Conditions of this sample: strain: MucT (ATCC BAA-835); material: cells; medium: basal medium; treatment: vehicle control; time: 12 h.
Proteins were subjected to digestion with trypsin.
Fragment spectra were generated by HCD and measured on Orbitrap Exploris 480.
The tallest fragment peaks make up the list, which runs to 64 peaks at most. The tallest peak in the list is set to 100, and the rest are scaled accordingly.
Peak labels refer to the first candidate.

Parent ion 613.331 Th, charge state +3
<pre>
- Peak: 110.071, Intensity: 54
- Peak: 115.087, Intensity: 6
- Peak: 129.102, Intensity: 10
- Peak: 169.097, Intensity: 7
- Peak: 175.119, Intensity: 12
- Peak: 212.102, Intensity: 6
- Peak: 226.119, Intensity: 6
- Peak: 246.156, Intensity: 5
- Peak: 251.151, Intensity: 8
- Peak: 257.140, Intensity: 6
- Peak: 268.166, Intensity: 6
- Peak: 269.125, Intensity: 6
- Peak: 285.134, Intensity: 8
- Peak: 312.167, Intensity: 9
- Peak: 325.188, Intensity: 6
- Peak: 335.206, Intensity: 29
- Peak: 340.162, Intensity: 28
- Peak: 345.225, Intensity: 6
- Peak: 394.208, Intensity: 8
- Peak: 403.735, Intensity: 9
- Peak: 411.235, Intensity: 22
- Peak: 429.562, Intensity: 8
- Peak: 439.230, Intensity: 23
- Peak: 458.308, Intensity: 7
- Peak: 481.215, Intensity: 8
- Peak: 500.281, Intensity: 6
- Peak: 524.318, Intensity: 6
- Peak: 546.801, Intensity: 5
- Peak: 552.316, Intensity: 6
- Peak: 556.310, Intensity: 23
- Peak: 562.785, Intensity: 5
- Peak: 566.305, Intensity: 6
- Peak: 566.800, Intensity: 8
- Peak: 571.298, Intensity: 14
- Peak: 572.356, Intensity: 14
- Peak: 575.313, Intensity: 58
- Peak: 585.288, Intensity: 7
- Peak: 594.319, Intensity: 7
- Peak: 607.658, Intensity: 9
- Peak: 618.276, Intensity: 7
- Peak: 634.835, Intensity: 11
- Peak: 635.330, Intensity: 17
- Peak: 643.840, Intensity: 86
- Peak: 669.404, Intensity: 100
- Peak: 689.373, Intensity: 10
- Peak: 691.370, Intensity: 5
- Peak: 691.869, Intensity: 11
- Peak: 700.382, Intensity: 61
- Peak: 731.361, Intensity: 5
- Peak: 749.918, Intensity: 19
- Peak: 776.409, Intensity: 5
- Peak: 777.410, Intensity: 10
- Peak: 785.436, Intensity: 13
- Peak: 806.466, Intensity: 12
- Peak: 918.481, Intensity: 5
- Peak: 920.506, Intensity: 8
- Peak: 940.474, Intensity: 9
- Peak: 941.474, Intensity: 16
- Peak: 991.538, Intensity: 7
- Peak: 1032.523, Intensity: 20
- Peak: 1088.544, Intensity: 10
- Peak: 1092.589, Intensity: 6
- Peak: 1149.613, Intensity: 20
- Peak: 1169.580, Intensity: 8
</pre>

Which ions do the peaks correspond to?
- y6, 669.404
- y12++, 643.840
- y13++, 700.382
- y11++, 575.313
- imm(H), 110.071
- y6++, 335.206
- b5, 340.162
- y16+++, 556.310
- b6, 439.230
- a6, 411.235
- b12, 1032.523
- y11, 1149.613
- y14++, 749.918
- y12-NH3++, 635.330
- y5, 572.356
- y15++, 785.436
- y7, 806.466
- y1, 175.119
- y13-NH3++, 691.869
- y12-H2O++, 634.835
- b8, 689.373
- a5, 312.167
- p-NH3+++, 607.658
- y7++, 403.735
- int. IH, 251.151
- y8, 920.506
- y11-NH3++, 566.800
- b13, 1169.580
- y4, 458.308
- y9, 991.538
- int. PA, 169.097
- b13++, 585.288
- y10, 1092.589
- int. PN, 212.102
- int. PNL, 325.188
- int. GPA, 226.119
- b7, 552.316
- y3, 345.225
- int. PAV, 268.166
- y11-H2O++, 566.305
- a7, 524.318
- b4, 269.125
- y2, 246.156
- b11, 918.481
- y13-H2O++, 691.370
- y10++, 546.801

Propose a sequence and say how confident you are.
- GGGPAVIHGTANHPNLVAR (prob. 0.99)